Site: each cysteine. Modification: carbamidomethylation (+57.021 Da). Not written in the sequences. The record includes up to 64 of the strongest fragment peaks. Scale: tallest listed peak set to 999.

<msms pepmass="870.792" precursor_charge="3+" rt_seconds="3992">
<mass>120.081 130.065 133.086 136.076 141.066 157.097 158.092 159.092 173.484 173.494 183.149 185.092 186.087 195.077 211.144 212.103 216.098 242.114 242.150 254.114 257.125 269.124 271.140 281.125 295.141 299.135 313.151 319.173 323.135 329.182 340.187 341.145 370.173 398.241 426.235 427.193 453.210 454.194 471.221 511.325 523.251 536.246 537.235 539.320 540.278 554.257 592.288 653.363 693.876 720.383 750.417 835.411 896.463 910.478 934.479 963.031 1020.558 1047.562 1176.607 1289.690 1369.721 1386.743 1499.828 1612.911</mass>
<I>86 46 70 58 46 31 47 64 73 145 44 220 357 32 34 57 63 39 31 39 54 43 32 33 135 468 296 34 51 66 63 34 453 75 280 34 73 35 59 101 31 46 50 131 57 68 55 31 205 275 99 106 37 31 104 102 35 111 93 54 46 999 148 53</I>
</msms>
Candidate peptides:
* [+42.0106]-AANATTNPSQLLPLELVDKCIGSR (prob. 99%)
Matched intensity: 81%
Cleavages seen: 16 of 23
Taxon: Homo sapiens
Residues whose order the peaks leave open: A1-A2, T6-N7, P8-Q10, C20-I21, G22-R24
Annotation: y3 = 319.173 | y5 = 592.288 | y6 = 720.383 | y7 = 835.411 | y8 = 934.479 | y9 = 1047.562 | y10 = 1176.607 | y11 = 1289.690 | y12 = 1386.743 | y12²⁺ = 693.876 | y13 = 1499.828 | y13²⁺ = 750.417 | y14 = 1612.911 | y17²⁺ = 963.031 | b2 = 185.092 | b3 = 299.135 | b4 = 370.173 | b5 = 471.221 | y1-NH3 = 158.092 | y12-NH3 = 1369.721 | b3-H2O = 281.125 | b5-H2O = 453.210 | b5-NH3 = 454.194 | b6-H2O = 554.257 | a2 = 157.097 | a3 = 271.140 | int. LP-CO = 183.149 | int. AN = 186.087 | int. LP = 211.144 | int. NP = 212.103 | int. TN = 216.098 | int. QL = 242.150 | int. ANA = 257.125 | int. TNP-H2O = 295.141 | int. TNP = 313.151 | int. SQL = 329.182 | int. PLE = 340.187 | int. PSQL = 426.235 | int. NPSQ = 427.193 | int. PSQLL = 539.320

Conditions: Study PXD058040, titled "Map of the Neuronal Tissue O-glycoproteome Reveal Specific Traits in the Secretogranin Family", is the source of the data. Sample species: Homo sapiens. Experimental condition: strain: SH-SY5Y; material: conditioned culture medium (secretome); genotype: wild type; medium: serum-free RPMI. Proteins were subjected to digestion with trypsin. Setup: Orbitrap Fusion, HCD.